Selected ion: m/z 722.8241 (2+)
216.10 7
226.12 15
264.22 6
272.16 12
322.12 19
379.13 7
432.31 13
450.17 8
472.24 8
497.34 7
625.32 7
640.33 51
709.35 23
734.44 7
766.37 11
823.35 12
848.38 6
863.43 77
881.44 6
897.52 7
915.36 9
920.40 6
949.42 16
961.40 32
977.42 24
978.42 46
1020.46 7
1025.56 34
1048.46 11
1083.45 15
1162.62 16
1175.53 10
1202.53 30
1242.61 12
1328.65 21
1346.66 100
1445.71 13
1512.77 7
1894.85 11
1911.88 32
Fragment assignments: y2 264.22; y4 432.31; y7 734.44; y10 1025.56; y11 1162.62; b3-H3PO4 322.12; b4-H3PO4 379.13; b5-H3PO4 450.17; b9-H3PO4 915.36; b11-H3PO4 1083.45
Proposed peptide: S[+79.9663]DHGAYSQSPAIK[+4.0251]
Confidence: 99%
Modified residues: phosphorylation on S1 and a SILAC label on K13 | Chemical formula: C58H86[2H]4N17O24P | Calculated mass: 1443.6333 Da | Intensity explained: 18% | Bonds covered: 5 of 12 | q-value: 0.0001 | Protein: DDB1- and CUL4-associated factor 1 (DCAF1, Q9Y4B6) | Organism: Homo sapiens

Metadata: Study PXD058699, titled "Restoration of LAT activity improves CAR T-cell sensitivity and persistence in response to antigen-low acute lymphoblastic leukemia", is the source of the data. The specimen is from Homo sapiens. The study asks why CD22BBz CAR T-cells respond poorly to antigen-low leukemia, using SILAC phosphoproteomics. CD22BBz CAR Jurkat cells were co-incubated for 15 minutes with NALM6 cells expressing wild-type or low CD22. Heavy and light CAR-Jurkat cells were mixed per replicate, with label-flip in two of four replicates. The sample was digested using trypsin. MS instrument: Q Exactive HF-X. Fragment m/z values are singly charged equivalents where a charge could be assigned, and as recorded otherwise.